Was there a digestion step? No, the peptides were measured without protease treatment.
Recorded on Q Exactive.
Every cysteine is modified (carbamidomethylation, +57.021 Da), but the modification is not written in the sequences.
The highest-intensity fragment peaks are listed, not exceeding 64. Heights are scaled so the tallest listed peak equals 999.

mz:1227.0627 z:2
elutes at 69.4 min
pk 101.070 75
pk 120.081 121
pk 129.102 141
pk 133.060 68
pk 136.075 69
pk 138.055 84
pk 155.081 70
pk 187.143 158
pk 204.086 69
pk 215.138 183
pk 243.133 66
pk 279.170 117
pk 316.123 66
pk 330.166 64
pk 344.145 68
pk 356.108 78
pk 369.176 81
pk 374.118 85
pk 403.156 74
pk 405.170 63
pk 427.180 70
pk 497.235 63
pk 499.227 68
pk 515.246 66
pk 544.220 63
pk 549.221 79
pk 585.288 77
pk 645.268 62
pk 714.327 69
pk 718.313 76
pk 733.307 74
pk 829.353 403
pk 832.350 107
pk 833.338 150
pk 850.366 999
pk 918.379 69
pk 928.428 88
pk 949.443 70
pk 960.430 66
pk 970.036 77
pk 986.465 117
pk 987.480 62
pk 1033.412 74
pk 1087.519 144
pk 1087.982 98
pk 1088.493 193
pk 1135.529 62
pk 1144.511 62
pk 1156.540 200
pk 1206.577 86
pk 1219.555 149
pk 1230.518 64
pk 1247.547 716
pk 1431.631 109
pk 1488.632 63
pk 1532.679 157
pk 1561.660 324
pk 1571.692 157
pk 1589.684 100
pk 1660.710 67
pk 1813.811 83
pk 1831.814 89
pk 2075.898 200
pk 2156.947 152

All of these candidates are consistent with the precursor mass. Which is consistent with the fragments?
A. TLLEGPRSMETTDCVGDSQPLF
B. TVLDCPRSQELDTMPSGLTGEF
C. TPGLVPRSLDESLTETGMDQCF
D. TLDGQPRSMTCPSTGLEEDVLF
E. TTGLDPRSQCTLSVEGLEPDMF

D - TLDGQPRSMTCPSTGLEEDVLF. The number of matched b and y ions is 4 for A, 1 for B, 1 for C, 15 for D and 2 for E.

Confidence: 90%
Annotation: 1247.547 b11 | 2075.898 b19 | 1088.493 b20++ isotope | 215.138 b2 | 187.143 a2 | 1532.679 b14 | 1571.692 b15-H2O | 2156.947 b20-H2O | 1219.555 a11 | 1087.519 b10 | 120.081 immonium F | 279.170 y2 | 986.465 b9 | 1431.631 b13 | 1589.684 b15 | 1087.982 b20++ | 1831.814 b17 | 1206.577 y11 | 374.118 int EED | 1813.811 b17-H2O | 369.176 b4-H2O | 356.108 int EED-H2O | 585.288 int PSTGLE | 101.070 immonium Q | 733.307 int PRSMTC | 344.145 int EDV | 515.246 b5 | 243.133 int LE | 1230.518 b11-NH3 | 330.166 b3 | 497.235 b5-H2O | 1135.529 b21-H2O++ | 1144.511 b21++